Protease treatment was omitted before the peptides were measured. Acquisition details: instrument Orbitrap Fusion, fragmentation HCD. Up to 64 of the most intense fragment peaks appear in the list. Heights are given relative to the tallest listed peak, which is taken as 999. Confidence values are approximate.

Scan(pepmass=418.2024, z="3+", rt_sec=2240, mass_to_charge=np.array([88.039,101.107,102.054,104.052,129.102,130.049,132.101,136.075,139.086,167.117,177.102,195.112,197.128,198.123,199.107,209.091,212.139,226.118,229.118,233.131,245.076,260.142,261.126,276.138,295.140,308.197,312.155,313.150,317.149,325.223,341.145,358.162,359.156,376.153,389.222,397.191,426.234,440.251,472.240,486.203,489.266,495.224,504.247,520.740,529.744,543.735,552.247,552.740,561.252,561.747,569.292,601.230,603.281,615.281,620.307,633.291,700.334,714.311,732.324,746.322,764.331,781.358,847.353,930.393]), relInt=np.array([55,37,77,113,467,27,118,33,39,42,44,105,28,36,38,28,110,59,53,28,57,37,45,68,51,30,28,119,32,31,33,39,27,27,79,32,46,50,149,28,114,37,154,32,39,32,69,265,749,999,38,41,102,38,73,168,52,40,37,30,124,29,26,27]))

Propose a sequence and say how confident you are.
KM[Oxidation]LDEMKDNL
Probability correct: 99%
Alternative assignments: -

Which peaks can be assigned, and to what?
  88.039 Imm-D
  101.107 a1+
  102.054 Imm-E
  104.052 Imm-M
  132.101 y1+
  195.112 b3++
  212.139 b2-CH4SO+
  229.118 y2-NH3+
  233.131 internal M[Oxidation]L-CO
  245.076 internal DE
  260.142 internal MK
  261.126 internal M[Oxidation]L
  276.138 b2+
  317.149 b5++
  325.223 b3-CH4SO+
  358.162 internal LDE
  376.153 internal M[Oxidation]LD
  389.222 b3+
  440.251 b4-CH4SO+
  472.240 y4-NH3+
  489.266 y4+
  495.224 b8-H2O++
  504.247 b4+
  552.247 b9-H2O++
  552.740 b9-NH3++
  561.252 b9++
  569.292 b5-CH4SO+
  603.281 y5-NH3+
  615.281 b5-H2O+
  620.307 y5+
  633.291 b5+
  700.334 b6-CH4SO+
  732.324 y6-NH3+
  746.322 b6-H2O+
  764.331 b6+
  847.353 y7-NH3+

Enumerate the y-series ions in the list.
y1, y4 and y5.

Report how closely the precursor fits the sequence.
Calculation gives m/z 418.2019, hence an error of +1.2 ppm.

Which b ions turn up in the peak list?
b2, b3, b4, b5, b6 and b9.